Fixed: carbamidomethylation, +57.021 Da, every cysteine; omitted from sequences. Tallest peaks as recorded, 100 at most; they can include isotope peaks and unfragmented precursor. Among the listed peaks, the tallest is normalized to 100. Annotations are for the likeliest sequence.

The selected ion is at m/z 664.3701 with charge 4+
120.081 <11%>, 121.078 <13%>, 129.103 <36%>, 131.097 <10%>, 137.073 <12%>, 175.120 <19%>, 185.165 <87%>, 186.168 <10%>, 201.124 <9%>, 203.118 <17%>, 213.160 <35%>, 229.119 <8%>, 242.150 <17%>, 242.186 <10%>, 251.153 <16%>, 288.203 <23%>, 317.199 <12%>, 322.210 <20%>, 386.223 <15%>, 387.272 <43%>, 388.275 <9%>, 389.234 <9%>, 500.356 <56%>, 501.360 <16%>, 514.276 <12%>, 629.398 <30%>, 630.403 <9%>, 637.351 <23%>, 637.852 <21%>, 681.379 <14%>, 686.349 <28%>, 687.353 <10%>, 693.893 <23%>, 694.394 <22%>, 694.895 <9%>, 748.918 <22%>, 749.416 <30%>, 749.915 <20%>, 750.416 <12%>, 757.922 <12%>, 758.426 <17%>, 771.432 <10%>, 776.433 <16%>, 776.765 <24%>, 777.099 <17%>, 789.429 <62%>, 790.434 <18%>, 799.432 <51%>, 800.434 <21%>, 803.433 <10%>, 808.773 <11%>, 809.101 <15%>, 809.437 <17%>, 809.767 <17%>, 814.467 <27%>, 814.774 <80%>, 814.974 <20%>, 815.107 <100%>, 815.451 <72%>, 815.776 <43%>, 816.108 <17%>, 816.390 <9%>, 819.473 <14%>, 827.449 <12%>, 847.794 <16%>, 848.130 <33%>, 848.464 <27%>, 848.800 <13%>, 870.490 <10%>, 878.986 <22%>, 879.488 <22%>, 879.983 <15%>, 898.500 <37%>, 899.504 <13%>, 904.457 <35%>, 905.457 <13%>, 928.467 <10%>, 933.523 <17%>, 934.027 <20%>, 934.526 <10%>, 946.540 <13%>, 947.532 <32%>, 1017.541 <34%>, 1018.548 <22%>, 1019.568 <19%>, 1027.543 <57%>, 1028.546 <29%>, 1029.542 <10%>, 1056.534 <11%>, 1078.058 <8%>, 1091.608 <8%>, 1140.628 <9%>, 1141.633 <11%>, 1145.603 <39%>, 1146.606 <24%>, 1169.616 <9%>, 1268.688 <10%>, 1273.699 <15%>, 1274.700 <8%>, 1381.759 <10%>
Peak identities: 175.120 y1, 288.203 y2, 387.272 y3, 500.356 y4, 629.398 y5, 789.429 y6, 904.457 y7, 1017.541 y8, 1145.603 y9, 1273.699 y10, 637.351 y10(2+), 693.893 y11(2+), 757.922 y12(2+), 814.467 y13(2+), 878.986 y14(2+), 776.433 y19(3+), 814.774 y20(3+), 847.794 y21(3+), 213.160 b2, 686.349 b6, 799.432 b7, 898.500 b8, 1027.543 b9, 514.276 b9(2+), 1140.628 b10, 1268.688 b11, 1381.759 b12, 819.473 b14(2+), 933.523 b16(2+), 1078.058 b18(2+), 827.449 b21(3+), 748.918 y12-18(2+), 749.416 y12-17(2+), 185.165 a2, 771.432 a7, 201.124 internal DI-28, 229.119 internal DI, 242.150 internal LQ, 242.186 internal LK, 186.168 a2 M+1, 388.275 y3 M+1, 501.360 y4 M+1, 630.403 y5 M+1, 637.852 y10(2+) M+1, 687.353 b6 M+1, 694.394 y11(2+) M+1, 694.895 y11(2+) M+2, 749.915 y12-17(2+) M+1, 750.416 y12-17(2+) M+2, 758.426 y12(2+) M+1, 776.765 y19(3+) M+1, 777.099 y19(3+) M+2, 790.434 y6 M+1, 800.434 b7 M+1, 814.974 y13(2+) M+1, 815.107 y20(3+) M+1, 815.451 y20(3+) M+2, 815.776 y20(3+) M+3, 848.130 y21(3+) M+1, 848.464 y21(3+) M+2, 848.800 y21(3+) M+3, 879.488 y14(2+) M+1, 879.983 y14(2+) M+2, 899.504 b8 M+1, 905.457 y7 M+1, 934.027 b16(2+) M+1, 934.526 b16(2+) M+2, 1018.548 y8 M+1, 1019.568 y8 M+2, 1028.546 b9 M+1, 1029.542 b9 M+2, 1141.633 b10 M+1, 1146.606 y9 M+1, 1274.700 y10 M+1
Best candidate: LVDSRDIVELQLKQLDCELVIR, very strong
Calculated monoisotopic mass: 2653.4473 Da
Source protein: Biotin carboxyl carrier protein of acetyl-CoA carboxylase 1, chloroplastic (BCCP1, Q42533)
Residues: 121-142
Species: Arabidopsis thaliana
Measured neutral mass: 2653.451 Da

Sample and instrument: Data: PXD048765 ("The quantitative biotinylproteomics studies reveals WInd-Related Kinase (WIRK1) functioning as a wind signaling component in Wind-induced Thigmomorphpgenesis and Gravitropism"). This one is from Arabidopsis thaliana. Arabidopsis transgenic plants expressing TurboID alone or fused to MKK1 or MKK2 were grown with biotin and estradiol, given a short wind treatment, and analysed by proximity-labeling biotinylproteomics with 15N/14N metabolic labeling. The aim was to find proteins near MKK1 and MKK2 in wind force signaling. Conditions of this sample: material: aerial parts; treatment: wind 4 m/s for 5 min; genotype: MKK1-TurboID transgenic. MS/MS acquired on Orbitrap Fusion Lumos.